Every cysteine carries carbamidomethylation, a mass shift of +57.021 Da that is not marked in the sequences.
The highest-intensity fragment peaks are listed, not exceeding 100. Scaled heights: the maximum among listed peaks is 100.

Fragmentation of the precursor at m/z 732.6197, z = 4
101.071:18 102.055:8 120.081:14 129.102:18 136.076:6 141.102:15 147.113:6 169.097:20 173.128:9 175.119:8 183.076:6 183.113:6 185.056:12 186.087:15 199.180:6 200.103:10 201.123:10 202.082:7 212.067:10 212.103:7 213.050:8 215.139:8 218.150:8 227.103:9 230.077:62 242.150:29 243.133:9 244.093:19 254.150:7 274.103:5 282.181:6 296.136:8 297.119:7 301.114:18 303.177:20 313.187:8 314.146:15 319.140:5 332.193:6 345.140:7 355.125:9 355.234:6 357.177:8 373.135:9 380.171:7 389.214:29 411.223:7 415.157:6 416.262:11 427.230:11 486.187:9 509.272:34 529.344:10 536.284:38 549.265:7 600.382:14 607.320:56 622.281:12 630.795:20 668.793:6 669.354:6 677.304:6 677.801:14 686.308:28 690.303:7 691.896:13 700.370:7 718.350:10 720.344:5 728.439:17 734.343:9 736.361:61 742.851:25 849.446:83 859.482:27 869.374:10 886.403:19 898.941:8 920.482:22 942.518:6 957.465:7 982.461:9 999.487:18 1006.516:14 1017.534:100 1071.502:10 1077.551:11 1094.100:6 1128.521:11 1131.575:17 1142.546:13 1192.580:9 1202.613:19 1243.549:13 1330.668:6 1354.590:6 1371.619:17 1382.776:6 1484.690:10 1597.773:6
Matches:
  DNANANKGTLEDQIIQANPALEAFGNAK (very strong, 99%)
Modifications: none
Elemental formula: C124H199N37O45
Calculated mass: 2926.4421 Da
Share of listed intensity explained: 75%
Protein match: Myosin-6 (MYH6, P13533)
Location: 208-235
What each peak is:
m/z 147.113: y1
m/z 218.150: y2
m/z 332.193: y3
m/z 389.214: y4
m/z 536.284: y5
m/z 607.320: y6
m/z 736.361: y7
m/z 849.446: y8
m/z 920.482: y9
m/z 1017.534: y10
m/z 509.272: y10^2
m/z 1131.575: y11
m/z 1202.613: y12
m/z 1330.668: y13
m/z 230.077: b2
m/z 301.114: b3
m/z 415.157: b4
m/z 886.403: b9
m/z 999.487: b10
m/z 1128.521: b11
m/z 1243.549: b12
m/z 622.281: b12^2
m/z 1371.619: b13
m/z 686.308: b13^2
m/z 1484.690: b14
m/z 742.851: b14^2
m/z 1597.773: b15
m/z 898.941: b17^2
m/z 129.102: y1-H2O
m/z 201.123: y2-NH3
m/z 718.350: y7-H2O
m/z 212.067: b2-H2O
m/z 213.050: b2-NH3
m/z 869.374: b9-NH3
m/z 982.461: b10-NH3
m/z 1354.590: b13-NH3
m/z 677.304: b13-H2O^2
m/z 677.801: b13-NH3^2
m/z 734.343: b14-NH3^2
m/z 202.082: a2
m/z 141.102: PA-CO internal
m/z 169.097: PA internal
m/z 186.087: NA internal
m/z 200.103: QA internal
m/z 212.103: NP internal
m/z 215.139: TL internal
m/z 242.150: QI internal
m/z 243.133: LE internal
m/z 244.093: DQ internal
m/z 282.181: PAL internal
m/z 313.187: IQA internal
m/z 314.146: QAN internal
m/z 319.140: FGN internal
m/z 355.125: EDQ-H2O internal
m/z 355.234: QII internal
m/z 357.177: DQI internal
m/z 373.135: EDQ internal
m/z 411.223: PALE internal
m/z 427.230: IQAN internal
m/z 101.071: imm. Q
m/z 102.055: imm. E
m/z 120.081: imm. F
Likely interfering peptide: ISADAM[Oxidation]MQALLGAR (2+, m/z 732.37): y1 175.119, y3 303.177, y4 416.262, y5 529.344, y6 600.382, y7 728.439, y8 859.482, y9 1006.516, y10 1077.551, y11 1192.580

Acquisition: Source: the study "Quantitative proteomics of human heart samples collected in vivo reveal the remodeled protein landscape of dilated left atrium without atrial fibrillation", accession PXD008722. Sample from Homo sapiens. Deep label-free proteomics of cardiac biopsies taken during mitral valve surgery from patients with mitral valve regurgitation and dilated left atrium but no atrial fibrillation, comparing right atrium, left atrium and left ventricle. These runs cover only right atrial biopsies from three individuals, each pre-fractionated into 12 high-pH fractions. Tissue homogenized, TCA precipitated, reduced/alkylated, Lys-C/trypsin in-solution digest, C18 SepPak desalting, high-pH reversed-phase prefractionation into 12 fractions; nano-LC C18 1 h gradient, Q Exactive HF, positive ESI, data-dependent Top12 HCD. Sample details: material: right atrium biopsy; clinical group: mitral valve regurgitation; fraction: 6. Protease used: trypsin. Fragmentation was done with HCD.